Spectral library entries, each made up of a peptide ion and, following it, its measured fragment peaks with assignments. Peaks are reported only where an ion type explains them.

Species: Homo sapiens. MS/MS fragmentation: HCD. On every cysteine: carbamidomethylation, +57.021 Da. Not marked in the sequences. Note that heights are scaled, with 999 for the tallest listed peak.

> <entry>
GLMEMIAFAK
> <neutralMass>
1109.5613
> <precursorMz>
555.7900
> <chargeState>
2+
(120.082, 273) <imm. F>
(129.103, 615) <y1-H2O>
(130.087, 233) <y1-NH3>
(143.119, 999) <a2>
(147.114, 296) <y1>
(171.114, 231) <b2>
(185.129, 74) <internal-IA>
(191.119, 78) <internal-AF-CO>
(200.140, 69) <y2-H2O>
(217.138, 116) <internal-LM-CO>
(218.151, 296) <y2>
(219.114, 96) <internal-AF>
(233.097, 256) <internal-ME-CO>
(245.133, 103) <internal-LM>
(261.092, 428) <internal-ME>
(290.151, 51) <internal-AFA>
(302.155, 98) <b3>
(316.170, 133) <internal-MIA>
(332.199, 68) <internal-IAF>
(356.164, 91) <internal-LME-H2O>
(365.220, 359) <y3>
(374.176, 69) <internal-LME>
(392.133, 74) <internal-MEM>
(436.258, 427) <y4>
(445.214, 53) <internal-EMIA>
(463.240, 47) <internal-MIAF>
(549.342, 214) <y5>
(680.383, 513) <y6>
(791.414, 96) <y7-H2O>
(809.426, 321) <y7>
(940.469, 144) <y8>
Posterior probability: 99%

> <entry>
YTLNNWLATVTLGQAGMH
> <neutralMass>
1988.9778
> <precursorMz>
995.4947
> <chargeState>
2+
(156.077, 347) <y1>
(201.123, 207) <internal-TV>
(228.134, 120) <internal-LN>
(229.093, 121) <internal-NN>
(237.124, 123) <a2>
(247.107, 163) <b2-H2O>
(265.118, 170) <b2>
(287.118, 83) <y2>
(342.177, 83) <internal-LNN>
(344.139, 291) <y3>
(360.191, 155) <b3-H2O>
(415.174, 548) <y4>
(526.209, 101) <y5-NH3>
(528.259, 101) <internal-LNNW>
(543.238, 89) <y5>
(589.264, 197) <b5-NH3>
(600.255, 694) <y6>
(606.283, 93) <b5>
(713.339, 316) <y7>
(775.336, 186) <b6-NH3>
(792.367, 144) <b6>
(814.386, 828) <y8>
(888.428, 122) <b7-NH3>
(913.457, 393) <y9>
(959.468, 92) <b8-NH3>
(1014.504, 679) <y10>
(1067.532, 145) <y11-H2O>
(1085.541, 999) <y11>
(1198.626, 737) <y12>
(1384.706, 229) <y13>
(1498.741, 124) <y14>
Posterior probability: 99%

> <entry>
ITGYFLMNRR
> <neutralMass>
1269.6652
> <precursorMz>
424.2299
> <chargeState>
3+
(112.087, 52) <imm. R-NH3>
(120.081, 217) <imm. F>
(136.076, 295) <imm. Y>
(159.076, 26) <internal-TG>
(175.119, 126) <y1>
(187.144, 226) <a2>
(193.097, 102) <internal-GY-CO>
(197.129, 11) <b2-H2O>
(215.139, 82) <b2>
(221.092, 34) <internal-GY>
(233.165, 39) <internal-FL-CO>
(261.159, 13) <internal-FL>
(322.139, 70) <internal-TGY>
(345.197, 26) <y5^2>
(368.159, 39) <internal-GYF>
(418.730, 58) <y6^2>
(428.236, 43) <y3-NH3>
(469.207, 11) <internal-TGYF>
(500.262, 55) <y7^2>
(520.260, 27) <y8-NH3^2>
(528.773, 710) <y8^2>
(559.276, 130) <y4-NH3>
(570.292, 43) <y9-H2O^2>
(570.790, 50) <y9-H2O^2 13C>
(576.302, 25) <y4>
(579.297, 999) <y9^2>
(672.360, 143) <y5-NH3>
(819.430, 120) <y6-NH3>
(836.452, 13) <y6>
(982.490, 11) <y7-NH3>
Posterior probability: 99%

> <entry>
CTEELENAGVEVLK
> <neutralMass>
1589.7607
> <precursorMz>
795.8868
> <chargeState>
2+
(129.102, 999) <y1-H2O>
(130.087, 223) <y1-NH3>
(133.043, 265) <a1>
(147.113, 441) <y1>
(234.091, 304) <a2>
(244.075, 258) <b2-H2O>
(260.196, 303) <y2>
(262.085, 473) <b2>
(354.165, 330) <internal-EEL-H2O>
(359.264, 204) <y3>
(372.177, 295) <internal-EEL>
(373.117, 350) <b3-H2O>
(391.125, 403) <b3>
(488.306, 223) <y4>
(492.175, 127) <a4>
(520.173, 453) <b4>
(644.397, 511) <y6>
(715.438, 354) <y7>
(786.876, 668) <prec-H2O^2>
(787.374, 804) <prec-NH3^2>
(829.476, 593) <y8>
(958.517, 955) <y9>
(1071.605, 551) <y10>
(1200.644, 419) <y11>
(1329.693, 390) <y12>
(1330.697, 397) <y12 13C>
Posterior probability: 99%

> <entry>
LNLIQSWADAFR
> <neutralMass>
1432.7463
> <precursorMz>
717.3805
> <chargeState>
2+
(101.071, 53) <imm. Q>
(120.081, 32) <imm. F>
(158.092, 10) <y1-NH3>
(159.092, 29) <imm. W>
(175.119, 82) <y1>
(199.180, 104) <internal-LI-CO>
(200.139, 97) <a2>
(211.107, 93) <b2-NH3>
(216.098, 16) <internal-QS>
(227.176, 50) <internal-LI>
(228.134, 999) <b2>
(242.149, 70) <internal-IQ>
(305.160, 12) <y2-NH3>
(313.224, 44) <a3>
(322.187, 35) <y2>
(323.208, 10) <b3-H2O>
(324.191, 30) <b3-NH3>
(329.180, 10) <internal-IQS>
(341.218, 553) <b3>
(355.234, 46) <internal-LIQ>
(393.224, 197) <y3>
(426.307, 45) <a4>
(454.303, 34) <b4>
(469.280, 10) <internal-NLIQ>
(481.729, 37) <y8-H2O^2>
(508.250, 75) <y4>
(579.287, 135) <y5>
(765.365, 172) <y6>
(852.399, 496) <y7>
(962.448, 120) <y8-H2O>
(963.435, 196) <y8-NH3>
(980.458, 657) <y8>
(1093.541, 306) <y9>
(1206.628, 143) <y10>
Posterior probability: 99%

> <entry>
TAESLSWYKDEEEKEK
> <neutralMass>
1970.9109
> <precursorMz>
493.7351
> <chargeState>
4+
(136.076, 407) <imm. Y>
(145.097, 863) <a2>
(147.113, 271) <y1>
(155.082, 100) <b2-H2O>
(159.092, 270) <imm. W>
(173.092, 611) <b2>
(173.128, 321) <internal-SL-CO>
(199.072, 131) <internal-ES-H2O>
(201.088, 176) <internal-AE>
(201.123, 243) <internal-SL>
(217.081, 102) <internal-ES>
(246.124, 216) <internal-SW-CO>
(258.145, 190) <y2-H2O>
(274.118, 195) <internal-SW>
(276.156, 113) <y2>
(292.166, 155) <internal-YK>
(387.187, 144) <y6-H2O^2>
(404.250, 119) <y3>
(517.757, 253) <y8^2>
(533.293, 103) <y4>
(599.285, 390) <y9^2>
(662.336, 137) <y5>
(692.325, 375) <y10^2>
(726.842, 87) <y11-H2O^2>
(735.841, 999) <y11^2>
(791.375, 106) <y6>
(792.384, 214) <y12^2>
(835.898, 416) <y13^2>
(906.408, 365) <y7>
(1034.502, 231) <y8>
(1197.566, 162) <y9>
Posterior probability: 99%